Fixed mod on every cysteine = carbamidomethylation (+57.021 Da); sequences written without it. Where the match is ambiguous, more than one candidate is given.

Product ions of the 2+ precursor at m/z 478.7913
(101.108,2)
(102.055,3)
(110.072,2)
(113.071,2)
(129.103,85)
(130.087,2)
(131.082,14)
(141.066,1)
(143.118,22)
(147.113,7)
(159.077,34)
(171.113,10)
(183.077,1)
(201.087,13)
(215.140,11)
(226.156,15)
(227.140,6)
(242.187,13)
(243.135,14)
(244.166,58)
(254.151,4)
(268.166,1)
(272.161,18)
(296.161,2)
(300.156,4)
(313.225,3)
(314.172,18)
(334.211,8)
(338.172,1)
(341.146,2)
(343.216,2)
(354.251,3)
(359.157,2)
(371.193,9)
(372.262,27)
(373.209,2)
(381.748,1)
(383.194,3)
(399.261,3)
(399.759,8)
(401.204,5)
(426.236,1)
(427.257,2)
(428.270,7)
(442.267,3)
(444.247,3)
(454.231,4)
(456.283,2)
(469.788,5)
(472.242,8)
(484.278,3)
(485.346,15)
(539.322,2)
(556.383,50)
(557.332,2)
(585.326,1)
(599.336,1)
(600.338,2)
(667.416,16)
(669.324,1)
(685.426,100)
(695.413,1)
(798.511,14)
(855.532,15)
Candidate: TGIEAIKPK
Reliability: 99%
Runners-up: none close
Elemental formula: C43H77N11O13
Monoisotopic mass: 955.5702 Da
Mass error: -2.3 ppm
Backbone bonds with an ion: 8 of 8
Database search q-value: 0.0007
Protein: Complement factor H (Cfh, P06909)
Protein's organism: Mus musculus
Peaks accounted for: 101.108 is imm. K, 102.055 is imm. E, 129.103 is y1-H2O, 130.087 is y1-NH3, 131.082 is a2, 141.066 is b2-H2O, 143.118 is internal GI-CO, 147.113 is y1, 159.077 is b2, 171.113 is internal GI, 183.077 is internal EA-H2O, 201.087 is internal EA, 215.140 is internal IE-CO, 226.156 is y2-H2O, 227.140 is y2-NH3, 242.187 is internal IK, 243.135 is internal IE, 244.166 is y2, 254.151 is b3-H2O, 272.161 is b3, 296.161 is internal IEA-H2O, 300.156 is internal GIE, 313.225 is internal AIK, 314.172 is internal IEA, 334.211 is y6-H2O++, 343.216 is y6++, 354.251 is y3-H2O, 371.193 is internal GIEA, 372.262 is y3, 373.209 is a4, 383.194 is b4-H2O, 399.759 is y7++, 401.204 is b4, 427.257 is internal IEAI, 428.270 is y8++, 442.267 is internal EAIK, 444.247 is a5, 454.231 is b5-H2O, 469.788 is p-H2O++, 472.242 is b5, 485.346 is y4, 556.383 is y5, 557.332 is a6, 585.326 is b6, 667.416 is y6-H2O, 685.426 is y6, 695.413 is b7-H2O, 798.511 is y7, 855.532 is y8

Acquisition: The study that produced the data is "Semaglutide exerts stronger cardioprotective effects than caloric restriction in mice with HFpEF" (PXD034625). Taxon: Mus musculus. The digestion used trypsin. The technique used to fragment the peptides was HCD.